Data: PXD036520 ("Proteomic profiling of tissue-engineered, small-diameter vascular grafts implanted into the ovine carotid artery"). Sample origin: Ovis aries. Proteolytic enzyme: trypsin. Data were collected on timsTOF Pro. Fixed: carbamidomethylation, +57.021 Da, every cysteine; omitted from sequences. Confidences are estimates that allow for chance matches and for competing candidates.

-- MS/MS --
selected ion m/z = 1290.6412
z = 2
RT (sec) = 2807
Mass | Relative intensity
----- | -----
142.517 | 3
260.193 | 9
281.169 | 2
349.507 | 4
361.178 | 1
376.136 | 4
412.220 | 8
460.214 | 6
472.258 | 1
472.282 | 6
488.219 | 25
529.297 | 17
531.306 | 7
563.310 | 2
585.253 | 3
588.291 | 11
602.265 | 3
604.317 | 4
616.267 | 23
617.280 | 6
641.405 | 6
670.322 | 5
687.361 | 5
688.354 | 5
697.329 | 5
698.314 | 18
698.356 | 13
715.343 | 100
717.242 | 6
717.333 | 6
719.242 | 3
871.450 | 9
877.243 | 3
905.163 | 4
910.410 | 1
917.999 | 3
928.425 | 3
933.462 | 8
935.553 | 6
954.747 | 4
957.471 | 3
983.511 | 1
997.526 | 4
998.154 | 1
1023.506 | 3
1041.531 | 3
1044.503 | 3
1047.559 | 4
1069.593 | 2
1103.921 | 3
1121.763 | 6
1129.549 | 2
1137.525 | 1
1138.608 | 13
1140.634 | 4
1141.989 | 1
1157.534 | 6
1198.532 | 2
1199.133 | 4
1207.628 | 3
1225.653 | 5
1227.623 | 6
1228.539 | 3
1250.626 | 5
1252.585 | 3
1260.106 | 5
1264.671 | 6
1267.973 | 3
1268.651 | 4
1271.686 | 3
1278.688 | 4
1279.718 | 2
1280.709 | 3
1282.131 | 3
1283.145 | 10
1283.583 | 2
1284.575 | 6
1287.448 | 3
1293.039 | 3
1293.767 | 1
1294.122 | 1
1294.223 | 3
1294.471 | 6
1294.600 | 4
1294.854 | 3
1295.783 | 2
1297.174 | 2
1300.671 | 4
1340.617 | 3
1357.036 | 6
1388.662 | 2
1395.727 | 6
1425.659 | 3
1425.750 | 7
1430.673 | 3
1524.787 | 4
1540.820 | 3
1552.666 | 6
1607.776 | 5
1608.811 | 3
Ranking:
1. MGGEIQVPDLDISSPGINVEGPDIK: 0.90
Formula: C111H182N28O40S
Error: -4.3 ppm
Explained intensity: 45%
Bond coverage: 10 of 24
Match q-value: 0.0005
Neutral mass: 2579.268 Da
Fragment assignments:
260.193  y2
472.282  y4
529.297  y5
871.450  y8
1138.608  y11
1225.653  y12
1425.750  y14
933.462  y18(2+)
488.219  b5
616.267  b6
715.343  b7
1207.628  y12-H2O
604.317  y12-H2O(2+)
697.329  b7-H2O
698.314  b7-NH3
910.410  b9-NH3
1137.525  b11-H2O
1250.626  b12-H2O
1425.659  b14-NH3
1282.131  prec-NH3(2+)